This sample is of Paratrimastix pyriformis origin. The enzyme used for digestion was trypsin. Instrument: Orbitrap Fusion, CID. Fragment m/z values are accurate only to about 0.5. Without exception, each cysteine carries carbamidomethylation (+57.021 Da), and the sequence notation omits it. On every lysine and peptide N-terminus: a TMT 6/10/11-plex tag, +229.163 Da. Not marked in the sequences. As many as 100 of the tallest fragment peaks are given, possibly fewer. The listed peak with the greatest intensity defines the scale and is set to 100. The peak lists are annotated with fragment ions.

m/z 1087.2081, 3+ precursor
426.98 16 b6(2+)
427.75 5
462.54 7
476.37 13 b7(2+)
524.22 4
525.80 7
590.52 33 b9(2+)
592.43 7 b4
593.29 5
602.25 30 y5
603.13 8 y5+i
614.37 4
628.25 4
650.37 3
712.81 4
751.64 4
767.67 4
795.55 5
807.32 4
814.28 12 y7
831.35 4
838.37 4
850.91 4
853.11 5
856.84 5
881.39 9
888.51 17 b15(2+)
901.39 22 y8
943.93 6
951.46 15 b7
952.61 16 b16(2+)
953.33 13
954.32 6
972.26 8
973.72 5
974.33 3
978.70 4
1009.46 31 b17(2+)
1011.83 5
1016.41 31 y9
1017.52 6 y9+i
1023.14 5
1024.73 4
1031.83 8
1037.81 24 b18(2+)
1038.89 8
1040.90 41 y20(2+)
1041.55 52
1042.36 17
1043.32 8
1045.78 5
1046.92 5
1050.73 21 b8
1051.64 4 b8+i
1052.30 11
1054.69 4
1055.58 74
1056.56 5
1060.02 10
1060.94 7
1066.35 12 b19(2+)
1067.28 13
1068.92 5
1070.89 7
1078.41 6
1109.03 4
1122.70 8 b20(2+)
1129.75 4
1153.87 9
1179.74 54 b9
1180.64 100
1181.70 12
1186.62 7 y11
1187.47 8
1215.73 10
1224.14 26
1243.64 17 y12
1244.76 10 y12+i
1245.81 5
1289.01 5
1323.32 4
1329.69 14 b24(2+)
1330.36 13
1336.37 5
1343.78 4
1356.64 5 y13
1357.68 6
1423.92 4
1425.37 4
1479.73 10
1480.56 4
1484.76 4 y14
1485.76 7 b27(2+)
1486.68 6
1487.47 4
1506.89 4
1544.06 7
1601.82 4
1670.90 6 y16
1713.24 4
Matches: {"GPAHLFVVEPPSEADQLGGLDSPDPNTDR": "99%"}
Calculated mass: 3258.5996 Da
Backbone bonds with an ion: 16 of 28
Protein: Uncharacterized protein (PAPYR_3663, A0ABQ8USD3)
Location: 222-250
Precursor neutral mass: 3258.602 Da